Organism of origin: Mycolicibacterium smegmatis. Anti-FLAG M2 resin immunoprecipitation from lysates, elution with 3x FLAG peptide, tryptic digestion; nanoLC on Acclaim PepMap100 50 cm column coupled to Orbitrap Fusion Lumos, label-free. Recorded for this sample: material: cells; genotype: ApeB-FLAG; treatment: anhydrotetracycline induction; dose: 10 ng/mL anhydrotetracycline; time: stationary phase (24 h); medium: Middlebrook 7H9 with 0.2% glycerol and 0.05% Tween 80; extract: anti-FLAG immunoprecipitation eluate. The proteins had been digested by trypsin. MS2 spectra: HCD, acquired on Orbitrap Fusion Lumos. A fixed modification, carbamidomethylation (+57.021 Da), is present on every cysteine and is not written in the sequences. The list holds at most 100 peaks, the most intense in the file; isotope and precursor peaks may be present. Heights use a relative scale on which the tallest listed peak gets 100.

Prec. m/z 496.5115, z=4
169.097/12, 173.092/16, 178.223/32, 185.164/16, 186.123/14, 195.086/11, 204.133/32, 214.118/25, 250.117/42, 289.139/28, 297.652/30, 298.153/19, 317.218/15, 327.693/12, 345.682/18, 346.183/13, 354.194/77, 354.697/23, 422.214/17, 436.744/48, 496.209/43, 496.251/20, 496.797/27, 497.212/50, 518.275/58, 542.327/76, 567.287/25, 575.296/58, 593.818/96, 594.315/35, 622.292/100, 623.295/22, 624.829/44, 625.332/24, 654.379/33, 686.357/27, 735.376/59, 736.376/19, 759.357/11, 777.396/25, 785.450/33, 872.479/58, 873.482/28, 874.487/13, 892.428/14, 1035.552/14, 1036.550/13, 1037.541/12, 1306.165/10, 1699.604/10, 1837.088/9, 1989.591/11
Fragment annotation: 173.092 a2, 186.123 y2-18, 195.086 GH internal, 204.133 y2, 214.118 VN internal, 317.218 y3, 422.214 GHNL internal, 436.744 y9^2+, 518.275 y10^2+, 542.327 y6, 575.296 y11^2+, 622.292 b6, 623.295 b6 13C, 624.829 y12^2+, 625.332 y12^2+ 13C, 735.376 b7, 736.376 b7 13C, 785.450 y8, 872.479 y9, 873.482 y9 13C, 874.487 y9 13C2, 1035.552 y10, 1036.550 y10 13C
Best match: AEGHNLIVNYSDKPGALGK, probability 0.99
Modifications: none
Chemical formula: C87H139N25O28
Bonds covered: 9 of 18
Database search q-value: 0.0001
Source protein: D-3-phosphoglycerate dehydrogenase (serA, I7FJ29)
Position in protein: 451-469
Taxon: Mycolicibacterium smegmatis
Stretches of unproven order: A1-L6, D12-K13, P14-A16, G18-K19